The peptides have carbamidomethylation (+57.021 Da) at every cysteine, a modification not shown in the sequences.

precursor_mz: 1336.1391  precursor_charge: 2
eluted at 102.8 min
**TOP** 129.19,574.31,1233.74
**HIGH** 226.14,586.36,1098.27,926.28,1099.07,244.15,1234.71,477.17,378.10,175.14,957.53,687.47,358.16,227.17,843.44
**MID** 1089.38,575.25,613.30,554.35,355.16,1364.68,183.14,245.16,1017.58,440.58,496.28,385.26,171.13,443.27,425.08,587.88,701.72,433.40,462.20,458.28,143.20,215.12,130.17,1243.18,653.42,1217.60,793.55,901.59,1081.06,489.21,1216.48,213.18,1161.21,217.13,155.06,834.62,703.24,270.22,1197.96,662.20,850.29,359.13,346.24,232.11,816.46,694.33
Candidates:
1) AVVDFDLPEPGSYATGM[+15.9949]AFLPQSSR [90%]
Modifications: oxidation on M17
Calculated monoisotopic mass: 2670.2636 Da
Error: +0.0 ppm
Intensity explained: 20%
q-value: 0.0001
Measured neutral mass: 2670.264 Da
Order not fixed by the main ion series: A1-V2, F5-E9, P10-F19, Q22-S24
Ion assignments:
mz,ion
143.20,a2
171.13,b2
175.14,y1
270.22,b3
385.26,b4
477.17,y4
574.31,y5
575.25,y5 isotope
687.47,y6
816.46,y7-H2O
834.62,y7 or y16-H2O 2+
843.44,y16 2+

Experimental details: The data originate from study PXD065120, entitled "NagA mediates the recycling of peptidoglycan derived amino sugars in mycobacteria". Sample from Mycolicibacterium smegmatis. Sample details: material: whole cells; medium: Middlebrook 7H9; time: mid-exponential phase (OD600 0.8); genotype: nagA deletion mutant. Digestion was done with trypsin. The instrument in this experiment was Orbitrap Fusion. Fragment m/z values are accurate only to about 0.5.